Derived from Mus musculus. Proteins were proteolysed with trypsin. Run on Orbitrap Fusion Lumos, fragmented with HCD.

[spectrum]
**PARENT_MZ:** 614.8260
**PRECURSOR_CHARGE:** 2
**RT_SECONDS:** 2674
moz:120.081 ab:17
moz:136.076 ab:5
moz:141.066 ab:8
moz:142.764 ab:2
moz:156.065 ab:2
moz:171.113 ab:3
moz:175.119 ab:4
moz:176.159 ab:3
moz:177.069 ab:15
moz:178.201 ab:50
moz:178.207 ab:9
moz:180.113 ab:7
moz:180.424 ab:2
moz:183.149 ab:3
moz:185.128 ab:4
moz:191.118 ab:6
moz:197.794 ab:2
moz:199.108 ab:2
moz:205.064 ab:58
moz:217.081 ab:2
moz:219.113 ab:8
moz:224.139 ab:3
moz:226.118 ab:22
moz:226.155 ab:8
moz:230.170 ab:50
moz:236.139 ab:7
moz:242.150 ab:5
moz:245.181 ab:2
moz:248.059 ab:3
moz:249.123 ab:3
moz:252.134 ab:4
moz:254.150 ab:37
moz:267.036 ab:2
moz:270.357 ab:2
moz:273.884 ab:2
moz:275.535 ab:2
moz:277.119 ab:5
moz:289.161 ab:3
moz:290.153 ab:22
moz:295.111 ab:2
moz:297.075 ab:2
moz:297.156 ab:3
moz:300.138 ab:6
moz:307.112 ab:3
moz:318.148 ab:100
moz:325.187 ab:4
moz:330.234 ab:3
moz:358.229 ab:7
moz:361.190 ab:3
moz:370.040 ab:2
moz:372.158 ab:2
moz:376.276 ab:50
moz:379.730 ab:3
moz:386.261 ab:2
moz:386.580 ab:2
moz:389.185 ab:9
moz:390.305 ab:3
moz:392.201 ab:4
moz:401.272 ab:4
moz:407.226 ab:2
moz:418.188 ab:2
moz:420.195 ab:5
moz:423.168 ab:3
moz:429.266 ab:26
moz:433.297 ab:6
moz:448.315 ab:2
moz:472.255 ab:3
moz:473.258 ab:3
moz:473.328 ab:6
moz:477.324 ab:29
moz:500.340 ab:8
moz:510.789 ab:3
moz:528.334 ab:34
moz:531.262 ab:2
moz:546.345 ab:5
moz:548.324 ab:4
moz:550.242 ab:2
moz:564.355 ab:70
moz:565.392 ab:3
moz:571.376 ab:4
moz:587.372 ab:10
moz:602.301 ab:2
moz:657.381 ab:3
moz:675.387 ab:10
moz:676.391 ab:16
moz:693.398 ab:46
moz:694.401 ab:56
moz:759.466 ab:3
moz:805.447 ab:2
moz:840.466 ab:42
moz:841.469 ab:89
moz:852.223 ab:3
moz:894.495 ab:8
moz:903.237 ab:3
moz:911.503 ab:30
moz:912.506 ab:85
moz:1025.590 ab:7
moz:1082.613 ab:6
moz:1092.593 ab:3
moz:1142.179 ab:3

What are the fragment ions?
imm F = 120.081; b2-64 = 141.066; int. GL = 171.113; a2 = 177.069; int. LA = 185.128; int. AF-28 = 191.118; b2 = 205.064; int. ES = 217.081; int. AF = 219.113; cleaved tag = 230.170; int. GLA = 242.150; int. FE-28 = 249.123; b3-64 = 254.150; int. FE = 277.119; a3 = 290.153; b3-18 = 300.138; b3 = 318.148; b4-64 = 325.187; a4 = 361.190; y1 = 376.276; b4 = 389.185; b5-64 = 472.255; y2 = 477.324; y3-18 = 546.345; y3 = 564.355; y4-18 = 675.387; y4 = 693.398; y5 = 840.466; y6 = 911.503

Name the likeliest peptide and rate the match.
M[Oxidation]GLAFESTK[TMT6plex]
ID confidence: 99%

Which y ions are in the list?
y1, y2, y3, y4, y5 and y6.

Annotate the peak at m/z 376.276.
Identity of m/z 376.276: y1 - the last residue (K), charge 1+.

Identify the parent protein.
Apolipoprotein B-100 (Apob, E9Q414), residues 306 to 314.